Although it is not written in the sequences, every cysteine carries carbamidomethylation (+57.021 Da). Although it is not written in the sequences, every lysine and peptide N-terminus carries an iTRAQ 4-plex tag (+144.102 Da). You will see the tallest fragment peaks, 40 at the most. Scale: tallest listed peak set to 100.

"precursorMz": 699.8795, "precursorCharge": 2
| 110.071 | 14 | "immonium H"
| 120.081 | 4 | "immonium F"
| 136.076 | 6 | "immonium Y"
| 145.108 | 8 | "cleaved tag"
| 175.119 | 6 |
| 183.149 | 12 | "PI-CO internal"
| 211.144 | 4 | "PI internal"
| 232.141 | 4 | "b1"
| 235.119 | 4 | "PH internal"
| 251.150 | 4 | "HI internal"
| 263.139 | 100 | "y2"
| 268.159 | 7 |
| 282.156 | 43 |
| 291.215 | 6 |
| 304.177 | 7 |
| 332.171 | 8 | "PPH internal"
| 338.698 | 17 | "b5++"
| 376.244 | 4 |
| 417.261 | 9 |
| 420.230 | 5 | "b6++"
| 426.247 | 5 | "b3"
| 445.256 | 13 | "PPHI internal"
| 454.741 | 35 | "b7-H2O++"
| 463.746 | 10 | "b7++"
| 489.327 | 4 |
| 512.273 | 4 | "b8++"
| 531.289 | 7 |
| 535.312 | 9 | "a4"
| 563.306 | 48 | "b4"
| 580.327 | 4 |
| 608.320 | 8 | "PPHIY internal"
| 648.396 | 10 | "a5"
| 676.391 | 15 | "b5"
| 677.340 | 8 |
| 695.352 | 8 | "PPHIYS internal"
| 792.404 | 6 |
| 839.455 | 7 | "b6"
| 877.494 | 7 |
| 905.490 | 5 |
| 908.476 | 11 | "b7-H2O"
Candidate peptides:
1) SPPHIYSPIPF (confident, 99%)
PTMs: only the fixed ones
Calculated monoisotopic mass: 1397.7465 Da
Share of listed intensity explained: 75%
Backbone bonds with an ion: 8 of 10
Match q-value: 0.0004
Species: Mus musculus
Precursor neutral mass: 1397.744 Da
Order taken from the database: P10-F11

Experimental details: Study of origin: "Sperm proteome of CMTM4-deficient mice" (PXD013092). Source organism: Mus musculus. Experimental condition: material: sperm; itraq mix: Cmtm4 knockout and wild type. Digested with trypsin. Data acquired on Q Exactive.